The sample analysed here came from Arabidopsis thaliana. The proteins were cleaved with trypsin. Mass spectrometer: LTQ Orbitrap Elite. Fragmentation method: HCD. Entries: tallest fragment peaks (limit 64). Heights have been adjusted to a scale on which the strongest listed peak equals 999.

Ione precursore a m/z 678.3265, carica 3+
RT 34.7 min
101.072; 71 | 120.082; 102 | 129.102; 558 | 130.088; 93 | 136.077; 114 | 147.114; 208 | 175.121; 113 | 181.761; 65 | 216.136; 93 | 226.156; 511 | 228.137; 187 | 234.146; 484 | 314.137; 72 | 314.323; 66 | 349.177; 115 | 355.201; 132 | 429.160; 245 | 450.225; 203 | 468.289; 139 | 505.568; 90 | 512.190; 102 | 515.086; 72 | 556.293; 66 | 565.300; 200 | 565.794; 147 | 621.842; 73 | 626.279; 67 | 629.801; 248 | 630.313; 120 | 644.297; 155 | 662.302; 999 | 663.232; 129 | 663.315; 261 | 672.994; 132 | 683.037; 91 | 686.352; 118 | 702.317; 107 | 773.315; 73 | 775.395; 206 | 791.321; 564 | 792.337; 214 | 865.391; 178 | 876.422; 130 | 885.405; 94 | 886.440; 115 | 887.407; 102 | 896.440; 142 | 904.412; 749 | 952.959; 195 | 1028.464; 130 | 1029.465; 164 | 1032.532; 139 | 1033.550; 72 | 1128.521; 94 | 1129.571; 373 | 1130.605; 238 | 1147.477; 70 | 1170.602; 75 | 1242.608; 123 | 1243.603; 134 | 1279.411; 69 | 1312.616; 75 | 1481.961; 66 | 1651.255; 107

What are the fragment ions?
129.102 (y1-H2O) | 130.088 (y1-NH3) | 136.077 (imm Y) | 147.114 (y1) | 216.136 (y2-H2O) | 226.156 (b2) | 234.146 (y2) | 314.137 (PDT internal) | 349.177 (y3) | 355.201 (PKE internal) | 450.225 (y4) | 468.289 (IPKE internal) | 556.293 (y10-H2O(2+)) | 565.300 (y10(2+)) | 621.842 (y11(2+)) | 629.801 (b11(2+)) | 644.297 (y6-H2O) | 662.302 (y6) | 663.232 (PDGYDD internal) | 686.352 (b12(2+)) | 773.315 (b7-H2O) | 775.395 (y7) | 791.321 (b7) | 876.422 (a8) | 886.440 (y8-H2O) | 887.407 (y8-NH3) | 904.412 (b8) | 952.959 (y17(2+)) | 1032.532 (y9) | 1129.571 (b10)

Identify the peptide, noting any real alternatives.
KPDGYDDIPKEIPDTDSK (0.99)